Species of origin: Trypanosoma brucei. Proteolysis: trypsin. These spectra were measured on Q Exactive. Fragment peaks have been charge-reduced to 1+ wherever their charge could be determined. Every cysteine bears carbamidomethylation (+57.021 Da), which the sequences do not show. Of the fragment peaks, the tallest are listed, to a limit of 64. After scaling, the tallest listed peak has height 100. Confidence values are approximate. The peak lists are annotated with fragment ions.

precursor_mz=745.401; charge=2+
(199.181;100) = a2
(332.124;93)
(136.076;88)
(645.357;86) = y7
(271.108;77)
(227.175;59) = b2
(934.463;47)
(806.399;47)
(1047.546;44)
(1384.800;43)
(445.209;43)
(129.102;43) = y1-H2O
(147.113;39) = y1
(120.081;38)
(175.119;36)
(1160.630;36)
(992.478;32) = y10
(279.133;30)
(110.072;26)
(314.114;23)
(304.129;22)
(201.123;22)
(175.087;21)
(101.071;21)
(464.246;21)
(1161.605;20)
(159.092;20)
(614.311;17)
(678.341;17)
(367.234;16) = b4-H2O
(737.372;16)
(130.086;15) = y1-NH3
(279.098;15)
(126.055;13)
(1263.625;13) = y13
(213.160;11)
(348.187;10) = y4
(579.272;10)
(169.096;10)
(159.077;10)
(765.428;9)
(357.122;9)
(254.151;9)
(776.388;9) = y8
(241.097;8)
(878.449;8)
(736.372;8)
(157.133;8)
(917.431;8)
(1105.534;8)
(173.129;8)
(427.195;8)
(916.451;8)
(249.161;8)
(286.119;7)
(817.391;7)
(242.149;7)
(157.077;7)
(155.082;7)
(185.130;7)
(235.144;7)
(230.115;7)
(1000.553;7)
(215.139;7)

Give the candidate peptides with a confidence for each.
* ILASIDTMPSIGSGK (very strong, 99%)

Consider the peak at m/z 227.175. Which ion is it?
Identity of m/z 227.175: b2 - the first 2 residues (IL), charge 1+.

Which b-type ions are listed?
b2.